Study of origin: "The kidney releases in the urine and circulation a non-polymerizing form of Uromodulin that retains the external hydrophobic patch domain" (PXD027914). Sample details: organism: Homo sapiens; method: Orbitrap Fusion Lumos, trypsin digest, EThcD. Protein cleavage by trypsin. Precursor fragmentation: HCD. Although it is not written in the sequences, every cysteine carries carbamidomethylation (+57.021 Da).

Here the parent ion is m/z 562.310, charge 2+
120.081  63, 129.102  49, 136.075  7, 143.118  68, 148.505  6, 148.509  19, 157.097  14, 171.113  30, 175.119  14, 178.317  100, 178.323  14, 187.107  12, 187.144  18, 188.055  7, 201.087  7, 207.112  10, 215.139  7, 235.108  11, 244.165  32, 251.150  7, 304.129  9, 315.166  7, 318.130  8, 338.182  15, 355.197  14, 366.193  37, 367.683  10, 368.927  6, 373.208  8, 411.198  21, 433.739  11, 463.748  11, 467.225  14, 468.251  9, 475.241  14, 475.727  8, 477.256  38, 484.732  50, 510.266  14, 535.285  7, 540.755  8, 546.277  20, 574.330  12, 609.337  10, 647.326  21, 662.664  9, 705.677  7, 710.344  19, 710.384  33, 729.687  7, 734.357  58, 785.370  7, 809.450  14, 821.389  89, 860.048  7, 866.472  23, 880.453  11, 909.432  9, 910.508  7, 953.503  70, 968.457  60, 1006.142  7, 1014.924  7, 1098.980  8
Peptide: GISGVTVHEPK - more likely than not, 75%; alternatively GLSGVTVHEPK - less likely, 20%
Measured neutral mass: 1122.605 Da
Assigned peaks (top candidate):
| m/z | ion |
|---|---|
| 244.165 | y2 |
| 373.208 | y3 |
| 510.266 | y4 |
| 609.337 | y5 |
| 710.384 | y6 |
| 809.450 | y7 |
| 866.472 | y8 |
| 433.739 | y8++ |
| 953.503 | y9 |
| 477.256 | y9++ |
| 171.113 | b2 |
| 315.166 | b4 |
| 880.453 | b9 |
| 129.102 | y1-H2O |
| 355.197 | y3-H2O |
| 468.251 | y9-H2O++ |
| 143.118 | a2 |
| 338.182 | TVH internal |
| 467.225 | TVHE internal |